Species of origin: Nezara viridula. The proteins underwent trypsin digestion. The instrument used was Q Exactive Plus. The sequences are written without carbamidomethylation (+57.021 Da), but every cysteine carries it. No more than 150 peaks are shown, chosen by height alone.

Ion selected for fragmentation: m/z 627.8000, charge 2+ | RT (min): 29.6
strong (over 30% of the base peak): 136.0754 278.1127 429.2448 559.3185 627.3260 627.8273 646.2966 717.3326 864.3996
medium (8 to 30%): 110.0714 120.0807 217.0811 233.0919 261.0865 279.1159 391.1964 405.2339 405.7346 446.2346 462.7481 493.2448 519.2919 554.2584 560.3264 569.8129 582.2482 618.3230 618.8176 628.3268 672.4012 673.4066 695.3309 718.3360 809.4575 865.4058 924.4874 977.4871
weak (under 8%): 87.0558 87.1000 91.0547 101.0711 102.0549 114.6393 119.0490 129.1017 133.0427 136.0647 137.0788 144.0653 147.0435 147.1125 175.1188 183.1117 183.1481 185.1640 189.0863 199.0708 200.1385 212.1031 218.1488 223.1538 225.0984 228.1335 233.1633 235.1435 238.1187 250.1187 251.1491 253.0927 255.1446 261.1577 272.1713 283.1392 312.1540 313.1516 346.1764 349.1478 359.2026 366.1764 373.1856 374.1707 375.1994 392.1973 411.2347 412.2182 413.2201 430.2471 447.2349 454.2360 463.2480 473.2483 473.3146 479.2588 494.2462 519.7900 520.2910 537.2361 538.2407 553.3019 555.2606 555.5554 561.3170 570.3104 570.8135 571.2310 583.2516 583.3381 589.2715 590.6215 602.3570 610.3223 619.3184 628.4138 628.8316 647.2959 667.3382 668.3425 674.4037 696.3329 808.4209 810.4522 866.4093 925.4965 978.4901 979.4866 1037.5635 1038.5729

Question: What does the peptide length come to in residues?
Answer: It contains 11 residues.

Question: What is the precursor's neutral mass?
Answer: First m/z − 1.00728, then × 2: 1253.585 Da.

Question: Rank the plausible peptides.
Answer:
1) YNLFAGCPNAK, probability 99%

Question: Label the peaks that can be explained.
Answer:
87.0558,imm N
120.0807,imm F
129.1017,y1-18
133.0427,imm C(cam)
136.0754,imm Y
137.0788,imm Y iso1
147.1125,y1
200.1385,y2-18
212.1031,internal PN
218.1488,y2
228.1335,internal NL
233.1633,internal LF-28
250.1187,a2
261.0865,b2-17
261.1577,internal LF
278.1127,b2
279.1159,b2 iso1
283.1392,internal PNA
373.1856,b3-18
374.1707,b3-17
375.1994,internal NLF
391.1964,b3
392.1973,b3 iso1
411.2347,y4-18
412.2182,y4-17
413.2201,y4-17 iso1
429.2448,y4
430.2471,y4 iso1
589.2715,y5
646.2966,y6
647.2959,y6 iso1
717.3326,y7
718.3360,y7 iso1
864.3996,y8
865.4058,y8 iso1
866.4093,y8 iso2
977.4871,y9
978.4901,y9 iso1
979.4866,y9 iso2

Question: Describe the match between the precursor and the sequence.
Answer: The theoretical value, m/z 627.8004, yields a relative error of -0.7 ppm.